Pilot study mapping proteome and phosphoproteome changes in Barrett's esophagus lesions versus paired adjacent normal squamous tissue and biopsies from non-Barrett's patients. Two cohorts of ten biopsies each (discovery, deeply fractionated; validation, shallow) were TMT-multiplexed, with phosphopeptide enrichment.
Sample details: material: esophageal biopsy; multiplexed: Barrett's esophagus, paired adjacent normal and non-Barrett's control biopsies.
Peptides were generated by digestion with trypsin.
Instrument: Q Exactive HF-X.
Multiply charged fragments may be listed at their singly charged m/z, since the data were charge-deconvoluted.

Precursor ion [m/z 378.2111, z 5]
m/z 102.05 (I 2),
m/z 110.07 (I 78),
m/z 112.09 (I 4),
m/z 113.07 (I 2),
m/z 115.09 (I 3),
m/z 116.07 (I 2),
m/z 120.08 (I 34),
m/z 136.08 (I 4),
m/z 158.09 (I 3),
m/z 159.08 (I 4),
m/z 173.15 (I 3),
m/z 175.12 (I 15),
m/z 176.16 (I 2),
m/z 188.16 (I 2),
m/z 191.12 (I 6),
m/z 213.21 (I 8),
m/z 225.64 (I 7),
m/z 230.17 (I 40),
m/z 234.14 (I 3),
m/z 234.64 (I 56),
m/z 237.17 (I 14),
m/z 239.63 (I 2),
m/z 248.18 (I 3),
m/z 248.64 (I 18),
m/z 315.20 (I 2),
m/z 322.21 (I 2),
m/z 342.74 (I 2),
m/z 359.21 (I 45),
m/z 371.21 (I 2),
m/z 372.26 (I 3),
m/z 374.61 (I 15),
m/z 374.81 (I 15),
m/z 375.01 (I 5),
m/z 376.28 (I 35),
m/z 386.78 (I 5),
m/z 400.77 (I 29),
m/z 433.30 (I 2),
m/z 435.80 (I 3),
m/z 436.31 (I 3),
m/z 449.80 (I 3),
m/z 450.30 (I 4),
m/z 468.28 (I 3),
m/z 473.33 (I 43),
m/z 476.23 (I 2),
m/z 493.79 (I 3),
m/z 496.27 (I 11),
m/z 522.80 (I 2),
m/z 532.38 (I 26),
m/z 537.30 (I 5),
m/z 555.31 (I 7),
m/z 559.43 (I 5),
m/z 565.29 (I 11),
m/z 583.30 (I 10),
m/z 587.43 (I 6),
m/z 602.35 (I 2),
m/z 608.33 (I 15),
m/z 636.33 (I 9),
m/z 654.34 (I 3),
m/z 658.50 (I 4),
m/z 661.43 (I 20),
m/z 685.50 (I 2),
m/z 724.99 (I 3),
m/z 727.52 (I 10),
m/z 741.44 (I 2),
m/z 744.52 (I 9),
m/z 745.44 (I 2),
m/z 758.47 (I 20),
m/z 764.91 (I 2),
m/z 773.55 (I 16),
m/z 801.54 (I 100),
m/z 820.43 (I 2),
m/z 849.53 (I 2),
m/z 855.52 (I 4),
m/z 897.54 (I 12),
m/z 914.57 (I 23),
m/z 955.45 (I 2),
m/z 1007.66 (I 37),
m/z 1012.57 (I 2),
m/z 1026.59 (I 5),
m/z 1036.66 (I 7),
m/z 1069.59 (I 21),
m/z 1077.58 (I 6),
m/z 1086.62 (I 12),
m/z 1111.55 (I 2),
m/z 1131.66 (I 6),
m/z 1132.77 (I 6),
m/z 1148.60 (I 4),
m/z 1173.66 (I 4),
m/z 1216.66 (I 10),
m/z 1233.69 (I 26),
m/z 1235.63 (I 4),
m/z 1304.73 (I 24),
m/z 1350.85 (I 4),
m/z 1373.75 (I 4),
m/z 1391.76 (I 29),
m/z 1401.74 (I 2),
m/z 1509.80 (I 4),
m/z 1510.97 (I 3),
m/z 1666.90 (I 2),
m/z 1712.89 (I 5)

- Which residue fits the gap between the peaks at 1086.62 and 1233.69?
  It works out to 147.07, which fits phenylalanine (F) (residue mass 147.07).

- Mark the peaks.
  175.12 is y1 | 532.38 is y2 | 758.47 is y4 | 914.57 is y5 | 1086.62 is y7 | 1233.69 is y8 | 1304.73 is y9 | 1391.76 is y10 | 764.91 is y11^2+ | 359.21 is b1 | 496.27 is b2 | 248.64 is b2^2+ | 583.30 is b3 | 654.34 is b4 | 158.09 is y1-NH3 | 322.21 is y3-H2O^2+ | 741.44 is y4-NH3 | 897.54 is y5-NH3 | 1012.57 is y6-NH3 | 1069.59 is y7-NH3 | 1216.66 is y8-NH3 | 1373.75 is y10-H2O | 239.63 is b2-H2O^2+ | 636.33 is b4-H2O | 955.45 is b7-H2O | 1111.55 is b8-H2O | 468.28 is a2 | 555.31 is a3 | 374.61 is precursor-H2O^5+ | 374.81 is precursor-NH3^5+ | 159.08 is int SA | 476.23 is int FGDR | 102.05 is immonium E | 110.07 is immonium H | 112.09 is immonium R-NH3 | 120.08 is immonium F | 230.17 is whole tag | 375.01 is precursor-NH3^5+ M+1

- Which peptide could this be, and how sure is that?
  [+229.1629]-EHSAFGDRPEK[+229.1629]R
Posterior probability: 99%
Alternatives: -

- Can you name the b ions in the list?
  b1, b2, b3 and b4.

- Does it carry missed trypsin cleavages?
  It contains 1, located after K11.

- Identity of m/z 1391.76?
  The ion y10 accounts for m/z 1391.76: the last 10 residues (SAFGDRPEKR), charge 1+.

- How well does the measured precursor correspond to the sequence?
  Since the calculated m/z is 378.2106, the error works out to +1.4 ppm.